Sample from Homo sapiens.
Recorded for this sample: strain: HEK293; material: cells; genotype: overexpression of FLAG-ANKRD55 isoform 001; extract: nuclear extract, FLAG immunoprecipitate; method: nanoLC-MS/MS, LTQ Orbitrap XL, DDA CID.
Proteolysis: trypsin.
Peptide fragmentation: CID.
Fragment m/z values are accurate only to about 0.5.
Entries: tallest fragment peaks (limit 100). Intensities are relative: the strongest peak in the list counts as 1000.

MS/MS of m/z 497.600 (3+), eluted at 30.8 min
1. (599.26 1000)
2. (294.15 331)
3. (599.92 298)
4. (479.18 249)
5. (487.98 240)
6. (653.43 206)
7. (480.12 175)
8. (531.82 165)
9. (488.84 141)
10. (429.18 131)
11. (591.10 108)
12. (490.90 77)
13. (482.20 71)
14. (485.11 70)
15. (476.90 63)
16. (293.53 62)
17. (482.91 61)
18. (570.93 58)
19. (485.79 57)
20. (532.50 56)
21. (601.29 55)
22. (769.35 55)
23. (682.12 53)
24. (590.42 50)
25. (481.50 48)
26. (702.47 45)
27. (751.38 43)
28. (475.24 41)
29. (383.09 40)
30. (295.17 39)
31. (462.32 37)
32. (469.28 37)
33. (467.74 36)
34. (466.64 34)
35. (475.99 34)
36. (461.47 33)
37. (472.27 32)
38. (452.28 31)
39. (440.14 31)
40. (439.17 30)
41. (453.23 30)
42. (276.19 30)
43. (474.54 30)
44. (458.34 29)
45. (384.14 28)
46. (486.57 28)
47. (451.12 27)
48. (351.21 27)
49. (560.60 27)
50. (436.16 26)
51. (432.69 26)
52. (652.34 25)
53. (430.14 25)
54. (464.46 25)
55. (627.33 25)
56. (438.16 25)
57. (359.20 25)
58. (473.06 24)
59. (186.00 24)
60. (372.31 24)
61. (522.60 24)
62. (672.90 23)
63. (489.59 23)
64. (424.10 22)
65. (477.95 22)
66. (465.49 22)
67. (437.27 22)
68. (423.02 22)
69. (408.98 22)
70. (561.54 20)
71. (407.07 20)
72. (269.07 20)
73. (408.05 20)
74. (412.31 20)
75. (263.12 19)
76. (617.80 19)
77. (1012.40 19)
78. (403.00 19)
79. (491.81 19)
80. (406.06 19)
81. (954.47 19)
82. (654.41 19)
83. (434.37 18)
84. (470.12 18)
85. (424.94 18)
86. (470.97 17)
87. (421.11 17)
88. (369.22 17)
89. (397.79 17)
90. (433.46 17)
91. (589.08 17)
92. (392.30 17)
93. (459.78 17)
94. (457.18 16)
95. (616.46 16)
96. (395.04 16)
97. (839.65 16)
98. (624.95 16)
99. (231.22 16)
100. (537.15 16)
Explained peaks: 186.00 b1, 294.15 y2, 429.18 b4, 430.14 b4 iso1, 531.82 y9^2, 591.10 b11-NH3^2, 599.26 b11^2, 627.33 b6, 652.34 y5, 653.43 y12^2, 751.38 y6
Proposed peptide: [Carbamidomethyl]-KGADPTLVDKDFK
Conf.: medium
Next best: -
Measured neutral mass: 1489.778 Da